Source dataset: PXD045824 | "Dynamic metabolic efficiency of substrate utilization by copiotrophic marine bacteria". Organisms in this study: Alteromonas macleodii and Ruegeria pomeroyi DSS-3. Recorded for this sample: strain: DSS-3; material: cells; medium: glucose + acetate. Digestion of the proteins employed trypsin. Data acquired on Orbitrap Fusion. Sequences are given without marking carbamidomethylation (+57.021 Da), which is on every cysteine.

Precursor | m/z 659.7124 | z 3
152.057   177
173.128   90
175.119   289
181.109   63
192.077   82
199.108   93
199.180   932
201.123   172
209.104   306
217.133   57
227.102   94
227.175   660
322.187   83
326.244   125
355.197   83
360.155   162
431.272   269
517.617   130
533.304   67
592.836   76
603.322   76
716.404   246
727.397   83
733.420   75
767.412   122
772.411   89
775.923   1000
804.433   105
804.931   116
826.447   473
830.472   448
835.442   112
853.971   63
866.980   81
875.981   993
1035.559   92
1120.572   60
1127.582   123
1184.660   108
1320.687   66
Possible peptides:
#1 LIVTPGIRPAGADLGDQKR - very high
Calculated mass: 1976.1167 Da | Explained intensity: 69% | Protein's organism: Ruegeria pomeroyi | Neutral mass: 1976.115 Da | Residues whose order the peaks leave open: G6-R8, P9-D13, G15-D16, Q17-K18
Peak assignments:
internal VT-CO	173.128
y1	175.119
internal TP	199.108
a2	199.180
internal VT	201.123
b2	227.175
b3	326.244
internal VTPG	355.197
y3	431.272
y5	603.322
y6	716.404
y14++	727.397
y15-NH3++	767.412
y15++	775.923
y16++	826.447
y17-H2O++	866.980
y17++	875.981
y11	1127.582